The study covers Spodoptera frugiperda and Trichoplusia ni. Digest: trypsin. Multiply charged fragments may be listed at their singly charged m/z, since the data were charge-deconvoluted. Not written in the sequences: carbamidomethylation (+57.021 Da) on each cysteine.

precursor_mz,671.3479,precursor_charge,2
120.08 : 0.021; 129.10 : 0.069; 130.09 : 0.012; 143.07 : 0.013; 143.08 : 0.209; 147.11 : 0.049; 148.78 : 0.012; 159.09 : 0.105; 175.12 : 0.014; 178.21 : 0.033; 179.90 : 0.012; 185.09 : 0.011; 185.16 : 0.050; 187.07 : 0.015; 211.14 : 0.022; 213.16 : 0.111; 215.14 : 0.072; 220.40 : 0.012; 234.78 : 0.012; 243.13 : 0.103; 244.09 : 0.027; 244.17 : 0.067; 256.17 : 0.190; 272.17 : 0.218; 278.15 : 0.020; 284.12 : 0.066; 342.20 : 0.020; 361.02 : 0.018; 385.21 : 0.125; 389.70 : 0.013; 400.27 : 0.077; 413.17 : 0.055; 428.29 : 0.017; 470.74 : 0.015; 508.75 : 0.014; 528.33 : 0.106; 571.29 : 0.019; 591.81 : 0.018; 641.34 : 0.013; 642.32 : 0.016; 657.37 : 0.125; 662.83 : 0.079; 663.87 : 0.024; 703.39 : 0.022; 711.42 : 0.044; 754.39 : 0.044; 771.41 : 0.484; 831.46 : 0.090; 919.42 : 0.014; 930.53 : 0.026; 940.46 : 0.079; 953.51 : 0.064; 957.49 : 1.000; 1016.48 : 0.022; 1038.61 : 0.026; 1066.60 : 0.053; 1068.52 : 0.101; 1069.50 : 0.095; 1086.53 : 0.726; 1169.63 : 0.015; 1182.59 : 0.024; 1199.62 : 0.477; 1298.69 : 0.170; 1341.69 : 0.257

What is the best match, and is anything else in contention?
[+43.0058]-VLEWNEQKPR - 0.85; else something unlisted - 0.15

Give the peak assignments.
mz,ion
175.12,y_1
272.17,y_2
400.27,y_3
528.33,y_4
657.37,y_5
771.41,y_6
957.49,y_7
1086.53,y_8
1199.62,y_9
143.08,b_1
256.17,b_2
385.21,b_3
571.29,b_4
754.39,y_6-NH3
940.46,y_7-NH3
470.74,y_7-NH3^2
1068.52,y_8-H2O
1069.50,y_8-NH3
1182.59,y_9-NH3
662.83,precursor-NH3^2
1341.69,precursor
215.14,int(LE-CO)
243.13,int(LE)
244.09,int(NE)
159.09,imm(W)

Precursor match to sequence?
m/z calculated: 671.3491. Resulting error: -1.8 ppm.

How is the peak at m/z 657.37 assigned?
Ion: y_5. m/z: 657.37. Corresponds to the last 5 residues (EQKPR), charge 1+.

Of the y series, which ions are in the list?
y1, y2, y3, y4, y5, y6, y7, y8 and y9.